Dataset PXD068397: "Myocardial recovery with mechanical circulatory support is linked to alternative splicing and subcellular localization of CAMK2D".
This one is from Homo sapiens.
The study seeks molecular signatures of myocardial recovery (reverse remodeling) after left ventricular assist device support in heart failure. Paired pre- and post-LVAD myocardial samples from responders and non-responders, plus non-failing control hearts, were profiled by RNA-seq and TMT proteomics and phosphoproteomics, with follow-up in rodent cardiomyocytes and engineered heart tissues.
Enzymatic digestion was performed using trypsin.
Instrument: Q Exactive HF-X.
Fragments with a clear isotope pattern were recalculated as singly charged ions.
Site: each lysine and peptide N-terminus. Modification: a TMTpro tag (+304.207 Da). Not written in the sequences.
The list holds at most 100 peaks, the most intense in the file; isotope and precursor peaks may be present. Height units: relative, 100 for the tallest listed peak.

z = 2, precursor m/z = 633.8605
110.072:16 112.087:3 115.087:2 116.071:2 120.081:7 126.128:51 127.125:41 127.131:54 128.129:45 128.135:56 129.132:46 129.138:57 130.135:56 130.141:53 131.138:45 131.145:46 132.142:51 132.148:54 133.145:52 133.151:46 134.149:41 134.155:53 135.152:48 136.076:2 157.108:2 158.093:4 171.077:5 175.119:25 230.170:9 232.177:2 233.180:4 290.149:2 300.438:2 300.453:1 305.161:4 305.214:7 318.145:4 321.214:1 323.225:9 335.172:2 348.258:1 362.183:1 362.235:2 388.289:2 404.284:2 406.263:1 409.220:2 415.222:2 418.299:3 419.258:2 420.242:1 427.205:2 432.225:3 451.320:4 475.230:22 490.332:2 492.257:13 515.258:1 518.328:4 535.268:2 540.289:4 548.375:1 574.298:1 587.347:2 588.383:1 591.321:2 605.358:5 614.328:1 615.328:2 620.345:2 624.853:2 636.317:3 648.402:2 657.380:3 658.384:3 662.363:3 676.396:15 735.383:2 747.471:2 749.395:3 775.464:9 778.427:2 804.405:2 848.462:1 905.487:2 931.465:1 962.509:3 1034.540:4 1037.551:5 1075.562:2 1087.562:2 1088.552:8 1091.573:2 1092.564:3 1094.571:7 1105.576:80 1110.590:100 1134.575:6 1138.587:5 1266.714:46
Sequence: GGVSAVP[Oxidation]GFR (0.75)
Neutral mass: 1265.706 Da
Fragment ions: 112.087 = imm R-NH3 | 120.081 = imm F | 126.128 = tag reporter | 127.125 = tag reporter | 127.131 = tag reporter | 128.129 = tag reporter | 128.135 = tag reporter | 129.132 = tag reporter | 129.138 = tag reporter | 130.135 = tag reporter | 130.141 = tag reporter | 131.138 = tag reporter | 131.145 = tag reporter | 132.142 = tag reporter | 132.148 = tag reporter | 133.145 = tag reporter | 133.151 = tag reporter | 134.149 = tag reporter | 134.155 = tag reporter | 135.152 = tag reporter | 157.108 = y1-H2O | 158.093 = y1-NH3 | 175.119 = y1 | 305.161 = y2-NH3 | 305.214 = tag ion | 318.145 = int(P[Oxidation]GF) | 362.183 = y3-NH3 | 362.235 = b1 | 419.258 = b2 | 475.230 = y4-NH3 | 490.332 = a3 | 492.257 = y4 | 518.328 = b3 | 574.298 = y5-NH3 | 587.347 = b4-H2O | 591.321 = y5 | 605.358 = b4 | 624.853 = p-H2O^2+ | 648.402 = a5 | 662.363 = y6 | 676.396 = b5 | 747.471 = a6 | 749.395 = y7 | 775.464 = b6 | 848.462 = y8 | 905.487 = y9 | 1266.714 = p